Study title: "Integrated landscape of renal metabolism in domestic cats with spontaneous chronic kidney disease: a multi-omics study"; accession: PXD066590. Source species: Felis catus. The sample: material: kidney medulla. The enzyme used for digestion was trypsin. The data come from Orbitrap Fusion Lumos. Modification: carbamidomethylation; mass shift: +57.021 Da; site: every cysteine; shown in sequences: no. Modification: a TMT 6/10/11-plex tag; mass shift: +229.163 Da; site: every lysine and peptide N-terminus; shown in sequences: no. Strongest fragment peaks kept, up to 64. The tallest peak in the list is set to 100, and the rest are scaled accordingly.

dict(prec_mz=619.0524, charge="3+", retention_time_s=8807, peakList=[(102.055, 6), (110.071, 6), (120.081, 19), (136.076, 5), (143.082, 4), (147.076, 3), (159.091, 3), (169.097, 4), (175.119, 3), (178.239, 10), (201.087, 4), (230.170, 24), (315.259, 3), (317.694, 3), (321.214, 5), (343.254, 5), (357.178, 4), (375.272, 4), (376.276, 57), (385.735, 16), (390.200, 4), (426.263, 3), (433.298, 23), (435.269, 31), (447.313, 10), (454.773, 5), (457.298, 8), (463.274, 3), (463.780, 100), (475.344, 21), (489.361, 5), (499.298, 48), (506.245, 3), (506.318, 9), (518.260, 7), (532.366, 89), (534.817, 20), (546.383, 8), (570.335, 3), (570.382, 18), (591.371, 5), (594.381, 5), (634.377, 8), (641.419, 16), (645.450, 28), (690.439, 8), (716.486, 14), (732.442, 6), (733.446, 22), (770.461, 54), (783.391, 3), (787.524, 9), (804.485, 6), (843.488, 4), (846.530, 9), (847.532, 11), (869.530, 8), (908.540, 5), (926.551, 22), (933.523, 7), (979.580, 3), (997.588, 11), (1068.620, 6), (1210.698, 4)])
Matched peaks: 102.06: E immonium; 143.08: AA internal; 201.09: AE internal; 230.17: intact tag; 357.18: AEVG internal; 376.28: y1+; 457.30: b2+; 475.34: y2+; 532.37: y3+; 570.38: b3+; 634.38: y12-H2O++; 641.42: b4+; 645.45: y4+; 716.49: y5+; 770.46: b5+; 787.52: y6+; 869.53: b6+; 908.54: b7-H2O+; 926.55: b7+; 979.58: b8-H2O+; 997.59: b8+; 1068.62: b9+; 1210.70: b11+
Shortlist:
  NLIAEVGAAAALGVK [98%]
PTMs: only the fixed ones
Formula: C78[13C]8H149N19[15N]2O23
Error: +0.5 ppm
Explained intensity: 48%
Backbone bonds with an ion: 13 of 14
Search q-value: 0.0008
Protein: Xaa-Arg dipeptidase (PM20D2, A0ABI7XM68)
Specificity: one end was not made by the enzyme
Order not fixed by the main ion series: N1-L2